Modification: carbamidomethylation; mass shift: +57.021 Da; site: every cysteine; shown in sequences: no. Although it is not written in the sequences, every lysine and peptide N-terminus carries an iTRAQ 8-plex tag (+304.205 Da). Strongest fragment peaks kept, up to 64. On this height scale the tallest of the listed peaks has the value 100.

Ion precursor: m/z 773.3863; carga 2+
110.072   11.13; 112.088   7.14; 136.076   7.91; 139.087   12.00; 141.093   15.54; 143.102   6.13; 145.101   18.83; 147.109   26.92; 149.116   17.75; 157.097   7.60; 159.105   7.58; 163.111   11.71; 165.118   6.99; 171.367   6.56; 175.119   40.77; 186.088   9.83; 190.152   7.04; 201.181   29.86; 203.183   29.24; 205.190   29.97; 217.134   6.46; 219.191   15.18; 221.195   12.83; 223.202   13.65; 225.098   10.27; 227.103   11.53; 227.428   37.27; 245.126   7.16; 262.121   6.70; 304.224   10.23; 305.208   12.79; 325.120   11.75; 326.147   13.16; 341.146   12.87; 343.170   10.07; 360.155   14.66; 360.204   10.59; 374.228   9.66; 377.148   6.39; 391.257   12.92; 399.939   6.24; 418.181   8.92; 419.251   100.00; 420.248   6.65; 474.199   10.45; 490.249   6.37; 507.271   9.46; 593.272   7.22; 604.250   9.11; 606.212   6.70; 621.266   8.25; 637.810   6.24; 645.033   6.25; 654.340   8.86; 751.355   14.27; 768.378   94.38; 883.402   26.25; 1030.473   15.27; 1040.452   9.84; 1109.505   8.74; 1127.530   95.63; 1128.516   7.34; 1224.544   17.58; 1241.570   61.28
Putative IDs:
#1 NPFDNFFGQR 99%
Modifications: only the fixed ones
Elemental formula: C64[13C]7H100N19[15N]O19
Theoretical neutral mass: 1544.7679 Da
Precursor mass error: -6.4 ppm
Matched intensity: 48%
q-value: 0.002
Stretches of unproven order: G8-Q9
Annotated peaks: y1 at 175.119, y3 at 360.204, y4 at 507.271, y5 at 654.340, y6 at 768.378, y7 at 883.402, y8 at 1030.473, y9 at 1127.530, b1 at 419.251, y3-NH3 at 343.170, y4-NH3 at 490.249, y6-NH3 at 751.355, y9-H2O at 1109.505, a1 at 391.257, int(GQ) at 186.088, int(PF-CO) at 217.134, int(PF) at 245.126, int(NF) at 262.121, int(PFD) at 360.155, int(FDN) at 377.148, int(PFDN) at 474.199, int(PFDNF) at 621.266, imm. R-NH3 at 112.088

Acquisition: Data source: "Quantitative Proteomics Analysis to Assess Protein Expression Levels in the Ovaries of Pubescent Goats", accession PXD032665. Sample species: Capra hircus. The sample: strain: Anhui white goat; material: ovary; itraq mix: prepubertal and pubertal ovaries. The digestion used trypsin. Instrument of acquisition: Q Exactive HF.